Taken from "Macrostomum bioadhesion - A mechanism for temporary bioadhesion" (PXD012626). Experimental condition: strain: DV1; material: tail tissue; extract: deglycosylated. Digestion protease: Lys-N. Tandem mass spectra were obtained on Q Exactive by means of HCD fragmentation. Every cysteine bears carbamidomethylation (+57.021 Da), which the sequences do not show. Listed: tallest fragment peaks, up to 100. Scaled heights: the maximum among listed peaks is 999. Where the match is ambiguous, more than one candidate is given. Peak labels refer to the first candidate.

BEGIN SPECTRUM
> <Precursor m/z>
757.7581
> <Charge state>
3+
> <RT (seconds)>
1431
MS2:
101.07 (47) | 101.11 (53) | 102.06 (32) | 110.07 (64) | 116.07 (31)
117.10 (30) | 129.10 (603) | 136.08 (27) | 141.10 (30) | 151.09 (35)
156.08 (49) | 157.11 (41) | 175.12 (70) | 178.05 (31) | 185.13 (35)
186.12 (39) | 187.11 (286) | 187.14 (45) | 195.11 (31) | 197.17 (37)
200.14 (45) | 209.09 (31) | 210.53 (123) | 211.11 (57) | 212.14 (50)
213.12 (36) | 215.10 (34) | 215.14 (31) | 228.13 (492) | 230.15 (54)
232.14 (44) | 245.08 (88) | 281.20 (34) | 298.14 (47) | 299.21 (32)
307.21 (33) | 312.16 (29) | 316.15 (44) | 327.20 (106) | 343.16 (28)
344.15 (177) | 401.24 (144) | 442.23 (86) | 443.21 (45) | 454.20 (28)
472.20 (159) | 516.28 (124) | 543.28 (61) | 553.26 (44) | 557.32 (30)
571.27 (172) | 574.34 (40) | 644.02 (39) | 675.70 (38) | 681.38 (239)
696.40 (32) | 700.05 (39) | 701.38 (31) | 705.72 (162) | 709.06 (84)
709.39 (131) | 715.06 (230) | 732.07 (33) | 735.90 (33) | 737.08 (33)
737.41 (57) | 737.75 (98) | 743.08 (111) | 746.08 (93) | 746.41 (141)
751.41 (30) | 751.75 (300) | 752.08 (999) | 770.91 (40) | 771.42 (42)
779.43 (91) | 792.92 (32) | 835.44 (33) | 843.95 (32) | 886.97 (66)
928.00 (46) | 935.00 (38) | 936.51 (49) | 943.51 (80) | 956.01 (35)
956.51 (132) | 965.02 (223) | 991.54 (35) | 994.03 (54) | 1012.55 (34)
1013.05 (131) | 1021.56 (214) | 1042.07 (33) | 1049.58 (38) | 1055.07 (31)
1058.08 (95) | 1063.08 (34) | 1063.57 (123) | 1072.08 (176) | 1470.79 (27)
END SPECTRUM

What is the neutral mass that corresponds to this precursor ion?
Take the m/z, subtract 1.00728, multiply what remains by 3, and you get 2270.252 Da.

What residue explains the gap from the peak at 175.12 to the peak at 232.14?
The difference is 57.02, which corresponds to glycine (G), residue mass 57.02.

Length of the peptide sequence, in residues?
20 residues long.

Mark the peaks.
imm. Q	101.07
a1	101.11
imm. E	102.06
y1-18	157.11
y1	175.12
b2-18	212.14
b2-17	213.12
internal-LGG	228.13
b2	230.15
y2	232.14
y7^2+	401.24
y9^2+	516.28
y5-17	557.32
y5	574.34
y18^3+	681.38
b7-18	696.40
y19^3+	715.06
b13^2+	735.90
p-18^3+	751.75
p-17^3+	752.08
y13-17^2+	770.91
y13-17^2+ M+1	771.42
y13^2+	779.43
b14^2+	792.92
y14-17^2+	835.44
y14^2+	843.95
y16-17^2+	928.00
y16^2+	936.51
y17-18^2+	956.01
y17-17^2+	956.51
y17^2+	965.02
y18-18^2+	1012.55
y18-17^2+	1013.05
y18^2+	1021.56
y19-18^2+	1063.08
y19-17^2+	1063.57
y19^2+	1072.08
b13	1470.79

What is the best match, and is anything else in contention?
1. KTLGGKEIRQETENISVRGR 99%